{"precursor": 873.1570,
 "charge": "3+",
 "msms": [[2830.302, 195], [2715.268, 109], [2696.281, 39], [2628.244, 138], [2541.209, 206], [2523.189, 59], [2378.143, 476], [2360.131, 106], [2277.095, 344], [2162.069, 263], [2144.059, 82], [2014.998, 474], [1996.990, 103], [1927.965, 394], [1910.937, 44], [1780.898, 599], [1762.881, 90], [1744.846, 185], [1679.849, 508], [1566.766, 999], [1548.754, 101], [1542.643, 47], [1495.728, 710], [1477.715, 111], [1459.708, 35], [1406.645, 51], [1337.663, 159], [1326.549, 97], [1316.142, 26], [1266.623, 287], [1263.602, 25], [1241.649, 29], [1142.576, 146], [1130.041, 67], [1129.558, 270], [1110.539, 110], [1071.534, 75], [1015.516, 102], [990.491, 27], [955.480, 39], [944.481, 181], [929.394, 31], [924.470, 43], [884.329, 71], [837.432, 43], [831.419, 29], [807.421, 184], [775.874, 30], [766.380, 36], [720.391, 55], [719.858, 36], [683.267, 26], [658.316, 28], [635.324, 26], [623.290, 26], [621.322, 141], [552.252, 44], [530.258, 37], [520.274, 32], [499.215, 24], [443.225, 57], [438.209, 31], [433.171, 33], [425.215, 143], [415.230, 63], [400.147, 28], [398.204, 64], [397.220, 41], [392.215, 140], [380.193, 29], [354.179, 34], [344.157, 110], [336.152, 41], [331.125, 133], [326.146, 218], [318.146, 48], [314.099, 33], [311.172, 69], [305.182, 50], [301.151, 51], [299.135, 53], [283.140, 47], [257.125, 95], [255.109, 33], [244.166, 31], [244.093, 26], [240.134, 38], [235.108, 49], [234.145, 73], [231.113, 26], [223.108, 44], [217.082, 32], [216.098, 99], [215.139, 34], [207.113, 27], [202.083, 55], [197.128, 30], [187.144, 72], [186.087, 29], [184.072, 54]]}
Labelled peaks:
244.166,y2
257.125,b2
344.157,b3
326.146,b3-H2O
Likeliest peptide: QQSSSTLTPSLPKTSSLLNKFKPK
Estimated confidence: 60%

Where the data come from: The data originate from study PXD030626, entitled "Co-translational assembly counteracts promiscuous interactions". Origin (species): Saccharomyces cerevisiae. Recorded for this sample: material: affinity pull-down eluate. enzyme=trypsin. Instrument | Orbitrap Fusion Lumos. Fragment peaks have been charge-reduced to 1+ wherever their charge could be determined.